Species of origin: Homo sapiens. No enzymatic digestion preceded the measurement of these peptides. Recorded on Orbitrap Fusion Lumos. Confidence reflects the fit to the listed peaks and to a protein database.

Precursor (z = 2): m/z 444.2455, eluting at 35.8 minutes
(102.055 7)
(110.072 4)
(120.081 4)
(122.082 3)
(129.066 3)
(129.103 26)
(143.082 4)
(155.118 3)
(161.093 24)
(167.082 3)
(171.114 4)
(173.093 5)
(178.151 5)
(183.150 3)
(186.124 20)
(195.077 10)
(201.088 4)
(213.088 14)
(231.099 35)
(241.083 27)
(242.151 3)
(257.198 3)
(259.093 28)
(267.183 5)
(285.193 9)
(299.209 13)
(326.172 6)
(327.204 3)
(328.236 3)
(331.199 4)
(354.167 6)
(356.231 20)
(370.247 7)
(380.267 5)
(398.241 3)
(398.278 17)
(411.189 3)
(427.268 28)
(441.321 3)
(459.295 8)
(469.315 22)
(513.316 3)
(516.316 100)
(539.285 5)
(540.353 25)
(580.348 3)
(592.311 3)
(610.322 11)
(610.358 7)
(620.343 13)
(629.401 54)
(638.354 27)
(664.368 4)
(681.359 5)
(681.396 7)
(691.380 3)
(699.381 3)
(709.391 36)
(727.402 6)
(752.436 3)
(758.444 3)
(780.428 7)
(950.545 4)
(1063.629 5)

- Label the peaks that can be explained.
  102.06 is a1+, 143.08 is y2-H2O+, 161.09 is y2+, 171.11 is int IG, 186.12 is int GK, 231.10 is a2+, 241.08 is b2-H2O+, 242.15 is int VAA, 259.09 is b2+, 285.19 is int GKV, 299.21 is int IGK, 331.20 is y4+, 354.17 is b3-H2O+, 356.23 is int GKVA, 370.25 is int KVAA, 398.28 is int IGKV, 411.19 is b4-H2O+, 459.30 is y5+, 516.32 is y6+, 539.29 is b5-H2O+, 629.40 is y7+, 638.35 is b6-H2O+, 709.39 is b7-H2O+, 727.40 is b7+, 758.44 is y8+, 780.43 is b8-H2O+

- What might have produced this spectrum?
  EEIGKVAAA [very high, 99%]

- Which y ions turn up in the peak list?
  y2, y4, y5, y6, y7 and y8.

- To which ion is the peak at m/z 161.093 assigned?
  At m/z 161.093 the ion is y2+, which denotes the last 2 residues (AA), charge 1+.